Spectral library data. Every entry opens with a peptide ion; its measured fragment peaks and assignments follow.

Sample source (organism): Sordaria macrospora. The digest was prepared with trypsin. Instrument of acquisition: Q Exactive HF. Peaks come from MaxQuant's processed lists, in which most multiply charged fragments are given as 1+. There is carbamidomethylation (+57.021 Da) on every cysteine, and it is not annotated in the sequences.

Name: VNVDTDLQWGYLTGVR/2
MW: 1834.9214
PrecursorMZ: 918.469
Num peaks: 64
136.076 8 imm Y
169.098 9
175.119 18 y1+
186.124 12 a2+
197.092 14 b2-NH3+
214.119 89 b2+
215.103 6 int(VD)
217.082 6 int(DT)
227.103 4
268.166 6
272.124 5
289.162 4
298.140 3 int(VDT-H2O)
313.187 14 b3+
314.098 4 int(DTD-H2O)
316.151 5 int(VDT)
329.147 7 int(NVD)
331.209 19 y3+
332.109 7 int(DTD)
412.184 6
413.167 4
428.213 8 b4+
430.195 5 int(NVDT)
431.179 7 int(VDTD)
432.257 20 y4+
445.194 7 int(DTDL)
447.257 4
474.273 5
529.261 4 b5+
544.261 4
545.223 5
545.340 22 y5+
627.268 4 b6-NH3+
644.296 7 b6+
658.305 5
690.358 6
702.388 4
708.407 13 y6+
709.303 5
757.374 5 b7+
765.427 75 y7+
777.389 20
814.246 4
856.396 15
890.472 7
951.506 100 y8+
969.486 8
1061.547 4 y9-H2O+
1062.536 13 y9-NH3+
1079.564 60 y9+
1163.553 7
1192.650 38 y10+
1275.664 4
1307.678 37 y11+
1390.686 6
1408.722 39 y12+
1505.707 3
1506.764 4
1523.749 54 y13+
1525.715 4
1622.825 16 y14+
1747.818 7
1961.870 4
2097.920 5
Reliability: very high, 99%

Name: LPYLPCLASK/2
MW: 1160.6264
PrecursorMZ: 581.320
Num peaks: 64
84.045 3
84.082 7 imm K-NH3
86.097 49 imm L/I
87.056 2
101.072 4
102.056 3
104.053 3
110.072 3
120.081 13
129.103 13 y1-H2O+
130.066 2
130.087 6 y1-NH3+
133.061 7
136.076 30 imm Y
143.118 3
147.113 12 y1+
155.082 5
157.134 2 int(LA-CO)
159.093 3
166.087 3
171.113 3
173.129 5
175.119 8
183.150 19 a2+
185.130 3 int(LA)
185.165 4
187.072 2
193.098 11
197.129 2
199.181 3
201.124 4
211.144 20 b2+
213.160 4
216.135 2 y2-H2O+
217.137 3
223.109 3
229.118 3
233.129 30 int(PY-CO)
234.148 6 y2+
240.135 2
249.160 7 int(YL-CO)
258.091 8 int(PC)
261.125 59 int(PY)
261.153 3
277.154 3 int(YL)
286.138 3
343.205 2
371.175 12 int(LPC)
374.207 34 b3+
418.267 6 y4+
442.212 12 int(PCLA)
459.299 3 a4+
487.295 4 b4+
529.243 4 int(PCLAS)
555.298 4
578.300 4 y5+
657.337 3 y6-H2O+
675.351 100 y6+
730.429 4
788.436 30 y7+
893.510 3
951.499 27 y8+
1048.553 37 y9+
1375.671 6
Reliability: very high, 99%

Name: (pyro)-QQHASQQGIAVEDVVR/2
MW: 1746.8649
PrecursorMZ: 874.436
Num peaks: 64
129.102 5
136.076 3
147.113 3
175.119 23 y1+
182.081 2
209.104 10 int(HA)
257.160 3 y2-NH3+
274.188 6 y2+
344.147 2 int(VED)
349.162 22 a3+
373.256 27 y3+
377.157 100 b3+
420.200 23 a4+
448.195 74 b4+
471.298 4
488.284 18 y4+
507.231 5 a5+
517.215 12 b5-H2O+
535.227 32 b5+
552.253 9
617.327 20 y5+
635.292 3 a6+
638.814 3
645.275 13 b6-H2O+
646.267 4
663.286 24 b6+
680.312 8
716.398 18 y6+
763.348 3 a7+
770.439 3
787.433 53 y7+
791.344 24 b7+
848.363 19 b8+
900.518 11 y8+
933.457 8 a9+
957.538 64 y9+
961.449 24 b9+
1014.474 3 b10-H2O+
1032.491 13 b10+
1067.595 3 y10-H2O+
1068.569 15 y10-NH3+
1085.596 36 y10+
1101.574 8
1131.553 8 b11+
1178.617 3
1195.630 13
1197.626 4
1199.539 4
1213.657 26 y11+
1260.598 4 b12+
1265.647 4
1282.683 3 y12-H2O+
1283.669 10 y12-NH3+
1300.686 85 y12+
1354.698 4 y13-NH3+
1371.723 38 y13+
1375.620 6 b13+
1490.778 9 y14-H2O+
1508.785 36 y14+
1573.760 4 b15+
1642.871 6
1712.837 11
1729.855 53
1748.875 69
Reliability: very high, 99%